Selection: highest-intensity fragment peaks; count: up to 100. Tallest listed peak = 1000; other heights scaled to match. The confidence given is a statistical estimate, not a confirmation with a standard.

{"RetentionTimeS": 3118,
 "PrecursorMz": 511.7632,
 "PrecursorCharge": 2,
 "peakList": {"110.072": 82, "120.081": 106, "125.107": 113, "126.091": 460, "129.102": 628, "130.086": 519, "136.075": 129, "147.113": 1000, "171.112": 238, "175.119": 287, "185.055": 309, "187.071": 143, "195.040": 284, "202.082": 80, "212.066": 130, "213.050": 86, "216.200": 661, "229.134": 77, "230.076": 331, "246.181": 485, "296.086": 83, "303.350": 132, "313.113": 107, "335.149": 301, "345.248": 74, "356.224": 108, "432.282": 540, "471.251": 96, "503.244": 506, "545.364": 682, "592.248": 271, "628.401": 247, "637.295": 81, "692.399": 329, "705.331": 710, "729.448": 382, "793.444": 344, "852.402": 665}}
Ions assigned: 129.102 -> y1-H2O; 130.086 -> y1-NH3; 147.113 -> y1; 202.082 -> a2; 212.066 -> b2-H2O; 213.050 -> b2-NH3; 230.076 -> b2; 246.181 -> y2; 313.113 -> b3-H2O; 345.248 -> y3; 432.282 -> y4; 503.244 -> precursor-NH3++; 545.364 -> y5; 628.401 -> y6-CH4SO; 692.399 -> y6; 729.448 -> y7-CH4SO; 793.444 -> y7
Candidate: DNTM[+15.9949]LSVVK (65%) / DNTM[+15.9949]ISVVK (30%)
I/L variants: identical fragment masses.
Neutral mass: 1021.512 Da

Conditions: Biological source: Nautilia sp. PV-1. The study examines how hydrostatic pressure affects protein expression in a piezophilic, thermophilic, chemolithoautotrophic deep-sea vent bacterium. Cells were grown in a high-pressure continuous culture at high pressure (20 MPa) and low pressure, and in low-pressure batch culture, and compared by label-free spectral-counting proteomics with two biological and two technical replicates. Experimental condition: strain: PV-1; material: cells; genome: NZ_CP026530. Digestion protease: trypsin. For these measurements the instrument was Q Exactive HF.